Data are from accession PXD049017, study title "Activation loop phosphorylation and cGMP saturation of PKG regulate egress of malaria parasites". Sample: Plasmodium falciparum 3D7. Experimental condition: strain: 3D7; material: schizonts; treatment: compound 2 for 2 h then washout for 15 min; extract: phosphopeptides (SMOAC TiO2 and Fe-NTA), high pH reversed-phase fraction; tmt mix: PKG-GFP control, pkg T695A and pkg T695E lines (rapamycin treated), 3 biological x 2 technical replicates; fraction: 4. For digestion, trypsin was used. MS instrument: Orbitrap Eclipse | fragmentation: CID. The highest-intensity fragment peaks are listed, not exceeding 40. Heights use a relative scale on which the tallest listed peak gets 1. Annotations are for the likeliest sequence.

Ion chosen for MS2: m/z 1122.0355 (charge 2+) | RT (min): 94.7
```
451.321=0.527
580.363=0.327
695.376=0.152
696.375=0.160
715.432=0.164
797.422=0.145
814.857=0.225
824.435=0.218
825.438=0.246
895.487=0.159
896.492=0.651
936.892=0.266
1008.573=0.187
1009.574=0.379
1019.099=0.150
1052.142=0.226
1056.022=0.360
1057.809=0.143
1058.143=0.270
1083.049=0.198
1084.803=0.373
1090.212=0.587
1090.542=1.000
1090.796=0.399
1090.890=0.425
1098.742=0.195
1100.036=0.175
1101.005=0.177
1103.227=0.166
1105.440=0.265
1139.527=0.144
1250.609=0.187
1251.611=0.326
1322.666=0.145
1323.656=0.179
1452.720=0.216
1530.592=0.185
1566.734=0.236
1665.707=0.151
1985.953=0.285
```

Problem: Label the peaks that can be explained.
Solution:
451.321: y1
580.363: y2
824.435: y4
695.376: b3
895.487: b5
1008.573: b6
1250.609: y8-H3PO4

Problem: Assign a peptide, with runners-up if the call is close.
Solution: [+304.2071]-NFETVIES[+79.9663]DEDEK[+304.2071]
Match confidence: 0.99
Next best: none found

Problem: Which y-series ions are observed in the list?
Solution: y1, y2 and y4.

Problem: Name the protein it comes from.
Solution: Uncharacterized protein (PF3D7_1453200, Q8IKU5), residues 259 to 271.